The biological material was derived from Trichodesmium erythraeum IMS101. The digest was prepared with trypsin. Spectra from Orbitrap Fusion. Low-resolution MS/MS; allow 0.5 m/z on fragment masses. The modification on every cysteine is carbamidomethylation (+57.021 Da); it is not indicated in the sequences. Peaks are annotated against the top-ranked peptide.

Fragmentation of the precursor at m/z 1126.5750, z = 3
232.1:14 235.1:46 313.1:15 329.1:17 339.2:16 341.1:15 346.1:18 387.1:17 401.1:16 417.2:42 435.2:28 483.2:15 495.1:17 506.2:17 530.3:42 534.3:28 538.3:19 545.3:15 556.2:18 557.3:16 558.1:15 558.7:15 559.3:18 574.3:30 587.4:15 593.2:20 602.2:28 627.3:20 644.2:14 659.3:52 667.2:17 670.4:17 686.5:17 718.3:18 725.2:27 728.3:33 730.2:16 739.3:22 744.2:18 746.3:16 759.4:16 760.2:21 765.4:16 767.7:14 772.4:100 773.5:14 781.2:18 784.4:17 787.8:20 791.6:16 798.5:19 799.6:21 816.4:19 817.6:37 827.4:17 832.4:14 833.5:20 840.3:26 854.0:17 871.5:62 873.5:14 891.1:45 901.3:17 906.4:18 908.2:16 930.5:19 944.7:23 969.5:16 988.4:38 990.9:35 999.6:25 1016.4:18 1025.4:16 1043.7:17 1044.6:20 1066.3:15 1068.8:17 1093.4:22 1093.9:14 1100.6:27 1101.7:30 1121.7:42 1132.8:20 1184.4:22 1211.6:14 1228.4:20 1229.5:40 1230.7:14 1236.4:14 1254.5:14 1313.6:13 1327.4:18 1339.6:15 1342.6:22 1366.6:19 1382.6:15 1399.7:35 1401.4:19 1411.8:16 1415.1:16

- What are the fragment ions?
  772.4  y6
871.5  y7
659.3  y5
235.1  b2
530.3  y4
417.2  y3
1399.7  y12
574.3  b5
1100.6  y9
999.6  y8
1342.6  y11
930.5  b8
816.4  b7
798.5  b7-H2O
670.4  b6-H2O
1043.7  b9
773.5  y6 M+1
832.4  b14²⁺
1211.6  y10-NH3

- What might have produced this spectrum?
  1) HPLIINQNISEEQFSDIGNQTQVLELQNR - 99%

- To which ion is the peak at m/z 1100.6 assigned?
  The ion observed at m/z 1100.6 is y9. It represents the last 9 residues (TQVLELQNR), charge 1+.

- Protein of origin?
  Peptidoglycan-binding domain 1 (Tery_1959, Q113W2), residues 420 to 448.

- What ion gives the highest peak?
  Peak at m/z 772.4, assigned y6: the last 6 residues (LELQNR), charge 1+.